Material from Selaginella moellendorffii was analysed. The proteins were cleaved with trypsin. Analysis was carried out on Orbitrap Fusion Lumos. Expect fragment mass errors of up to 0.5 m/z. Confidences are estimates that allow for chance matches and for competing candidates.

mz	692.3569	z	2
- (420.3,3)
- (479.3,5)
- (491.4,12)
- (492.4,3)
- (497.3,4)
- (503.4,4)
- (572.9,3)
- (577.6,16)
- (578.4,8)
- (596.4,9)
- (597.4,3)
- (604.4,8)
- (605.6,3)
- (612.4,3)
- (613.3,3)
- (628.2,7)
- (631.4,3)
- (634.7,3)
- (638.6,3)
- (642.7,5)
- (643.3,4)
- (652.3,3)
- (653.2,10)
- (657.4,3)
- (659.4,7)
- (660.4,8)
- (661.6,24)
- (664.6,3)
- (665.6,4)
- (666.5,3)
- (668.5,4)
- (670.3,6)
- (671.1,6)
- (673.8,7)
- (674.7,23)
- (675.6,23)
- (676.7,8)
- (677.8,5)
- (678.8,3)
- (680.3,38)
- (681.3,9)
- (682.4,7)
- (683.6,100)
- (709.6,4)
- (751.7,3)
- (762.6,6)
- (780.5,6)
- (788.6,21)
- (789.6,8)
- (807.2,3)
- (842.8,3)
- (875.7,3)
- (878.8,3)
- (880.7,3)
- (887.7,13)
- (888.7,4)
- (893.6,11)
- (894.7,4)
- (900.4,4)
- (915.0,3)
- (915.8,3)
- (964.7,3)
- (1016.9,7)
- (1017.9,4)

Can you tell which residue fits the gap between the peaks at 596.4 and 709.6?
The match is leucine or isoleucine (L/I): gap 113.2, residue mass 113.1.

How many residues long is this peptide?
The peptide is 12 residues long.

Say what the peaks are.
y3 +MNR: 420.3
y4 +A: 491.4
y5 +I: 604.4
y6 +A: 675.6
y7 +I: 788.6
y8 +V: 887.7
y10(2+) +HE: 577.6
b4: 497.3
b5 +V: 596.4
b6 +I: 709.6
b7 +A: 780.5
b8 +I: 893.6
b9 +A: 964.7
b4-H2O: 479.3
b7-H2O: 762.6
b8-H2O: 875.7
p-H2O(2+): 683.6
y4 iso1: 492.4
b5 iso1: 597.4
y5 iso1: 605.6
y6 iso1: 676.7
y7 iso1: 789.6
y8 iso1: 888.7
b8 iso1: 894.7

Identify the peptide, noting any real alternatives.
ETHEVIAIAMNR
Confidence: firm